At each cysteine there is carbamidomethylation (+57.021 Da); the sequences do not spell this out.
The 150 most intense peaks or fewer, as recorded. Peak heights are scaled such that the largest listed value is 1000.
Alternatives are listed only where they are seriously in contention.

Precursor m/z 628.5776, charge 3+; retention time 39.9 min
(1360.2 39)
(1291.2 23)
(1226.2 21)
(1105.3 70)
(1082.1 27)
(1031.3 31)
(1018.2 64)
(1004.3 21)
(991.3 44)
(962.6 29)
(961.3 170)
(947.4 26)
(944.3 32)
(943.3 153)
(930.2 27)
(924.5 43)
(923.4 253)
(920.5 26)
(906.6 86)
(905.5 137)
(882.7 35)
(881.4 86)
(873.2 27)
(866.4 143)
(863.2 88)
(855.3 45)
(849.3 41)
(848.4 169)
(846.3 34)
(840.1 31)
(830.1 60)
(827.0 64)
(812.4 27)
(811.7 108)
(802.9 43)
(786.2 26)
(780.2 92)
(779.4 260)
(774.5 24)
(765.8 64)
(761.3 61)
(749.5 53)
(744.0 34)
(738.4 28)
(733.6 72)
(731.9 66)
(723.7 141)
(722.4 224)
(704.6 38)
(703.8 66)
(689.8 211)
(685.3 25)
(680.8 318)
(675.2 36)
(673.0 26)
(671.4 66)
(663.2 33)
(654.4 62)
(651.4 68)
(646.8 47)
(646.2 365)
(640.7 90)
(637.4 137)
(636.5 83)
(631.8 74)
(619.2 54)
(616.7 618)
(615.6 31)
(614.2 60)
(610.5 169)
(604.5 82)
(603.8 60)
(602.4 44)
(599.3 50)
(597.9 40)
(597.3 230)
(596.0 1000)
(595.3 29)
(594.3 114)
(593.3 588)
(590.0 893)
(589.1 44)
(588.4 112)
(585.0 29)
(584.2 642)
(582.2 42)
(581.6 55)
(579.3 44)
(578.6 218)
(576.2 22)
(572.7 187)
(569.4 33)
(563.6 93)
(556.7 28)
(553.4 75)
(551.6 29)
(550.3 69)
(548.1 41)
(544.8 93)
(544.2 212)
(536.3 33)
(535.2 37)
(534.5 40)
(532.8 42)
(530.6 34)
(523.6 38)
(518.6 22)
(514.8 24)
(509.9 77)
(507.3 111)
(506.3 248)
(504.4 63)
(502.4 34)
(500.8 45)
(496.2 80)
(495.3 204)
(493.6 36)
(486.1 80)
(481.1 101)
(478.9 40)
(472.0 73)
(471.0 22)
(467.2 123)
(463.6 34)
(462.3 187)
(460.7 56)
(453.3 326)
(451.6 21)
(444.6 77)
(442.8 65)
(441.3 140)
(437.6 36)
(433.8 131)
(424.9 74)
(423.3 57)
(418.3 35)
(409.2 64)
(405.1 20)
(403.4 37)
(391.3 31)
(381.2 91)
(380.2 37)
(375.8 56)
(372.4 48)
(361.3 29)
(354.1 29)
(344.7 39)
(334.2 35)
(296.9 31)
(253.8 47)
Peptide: T(+79.97)HS(+79.97)TSSSIGSGESPFSR
Estimated probability: 35%
Also possible: THS(+79.97)T(+79.97)SSSIGSGESPFSR, probability 20%; T(+79.97)HST(+79.97)SSSIGSGESPFSR, probability 15%; THS(+79.97)TS(+79.97)SSIGSGESPFSR, probability 10%
Positional isomers that this scan does not fully resolve.
Measured neutral mass: 1882.711 Da
Annotation (best match): y3 +FSR = 409.2; y4 +P = 506.3; y5 +S = 593.3; y6 +E = 722.4; y7 +G = 779.4; y8 +S = 866.4; y8++ = 433.8; y9 +G = 923.4; y9++ = 462.3; b3 +T(+79.97)HS(+79.97) = 486.1; b6++ +TSS = 381.2; b8 +SI = 961.3; b8++ = 481.1; b12++ = 646.2; b15++ +SPF = 811.7; y9-H2O = 905.5; y9-H2O++ = 453.3; b6-H3PO4 = 663.2; b8-H2O = 943.3; b9-H3PO4++ = 460.7; b10-H2O++ = 544.2; b11-H3PO4++ = 532.8; b11-H2O++ = 572.7; b12-H2O++ = 637.4; b13-H2O++ = 680.8; y8-H2O or b7 = 848.4; p-H3PO4+++ = 596.0; y4 13C = 507.3; y5 13C = 594.3; y7 13C = 780.2; y9-H2O 13C = 906.6; y9 13C = 924.5; b8-H2O 13C = 944.3

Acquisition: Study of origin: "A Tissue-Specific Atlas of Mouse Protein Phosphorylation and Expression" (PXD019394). Taxonomy: Mus musculus. Recorded for this sample: run type: fraction series; material: testis; extract: phosphopeptides, SCX-IMAC enrichment; fraction: 5. Proteolysis was carried out with trypsin. Fragment spectra were generated by CID and measured on LTQ Orbitrap. Low-resolution MS/MS; allow 0.5 m/z on fragment masses.